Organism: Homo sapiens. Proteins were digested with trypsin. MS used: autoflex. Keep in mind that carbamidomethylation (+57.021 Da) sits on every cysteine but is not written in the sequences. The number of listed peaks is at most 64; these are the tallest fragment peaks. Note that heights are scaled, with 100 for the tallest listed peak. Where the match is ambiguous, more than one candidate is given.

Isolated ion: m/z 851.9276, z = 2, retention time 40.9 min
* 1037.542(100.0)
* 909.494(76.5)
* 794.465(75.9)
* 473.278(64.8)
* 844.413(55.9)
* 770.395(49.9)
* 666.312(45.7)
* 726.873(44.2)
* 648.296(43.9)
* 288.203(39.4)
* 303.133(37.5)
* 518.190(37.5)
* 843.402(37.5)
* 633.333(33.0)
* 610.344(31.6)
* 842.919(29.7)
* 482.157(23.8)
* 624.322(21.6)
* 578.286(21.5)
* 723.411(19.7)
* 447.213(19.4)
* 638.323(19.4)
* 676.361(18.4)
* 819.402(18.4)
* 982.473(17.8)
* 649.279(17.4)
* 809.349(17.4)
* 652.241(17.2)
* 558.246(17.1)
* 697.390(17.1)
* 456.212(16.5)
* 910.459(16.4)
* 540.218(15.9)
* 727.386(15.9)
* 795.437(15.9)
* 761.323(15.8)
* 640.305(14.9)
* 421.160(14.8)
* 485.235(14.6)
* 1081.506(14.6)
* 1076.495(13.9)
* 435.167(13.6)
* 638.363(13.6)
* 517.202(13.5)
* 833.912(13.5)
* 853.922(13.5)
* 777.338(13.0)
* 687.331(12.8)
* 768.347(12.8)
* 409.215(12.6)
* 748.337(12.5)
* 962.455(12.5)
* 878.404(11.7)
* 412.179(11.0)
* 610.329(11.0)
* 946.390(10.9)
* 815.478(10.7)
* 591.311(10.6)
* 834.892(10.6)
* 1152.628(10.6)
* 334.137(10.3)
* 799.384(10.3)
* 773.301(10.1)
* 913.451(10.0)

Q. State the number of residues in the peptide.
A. It has 15 residues.

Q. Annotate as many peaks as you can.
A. 288.203: y2 +LR, 473.278: y4 +GQ, 610.344: y5 +H, 794.465: y7 +AL, 909.494: y8 +D, 1037.542: y9 +Q, 676.361: y12^2 +SNI, 726.873: y13^2 +T, 770.395: y14^2 +S, 666.312: b6, 624.322: y11-NH3^2, 334.137: b3-H2O, 648.296: b6-H2O, 649.279: b6-NH3, 777.338: b7-NH3, 1076.495: b10-NH3, 842.919: parent-H2O^2, 843.402: parent-NH3^2, 303.133: internal TSN

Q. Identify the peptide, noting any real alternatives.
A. YSTSNIQDALHGQLR (99%)

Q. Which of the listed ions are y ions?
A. y2, y4, y5, y7, y8, y9, y12, y13 and y14.

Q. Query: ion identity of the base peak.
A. It is y9 at m/z 1037.542: the last 9 residues (QDALHGQLR), charge 1+.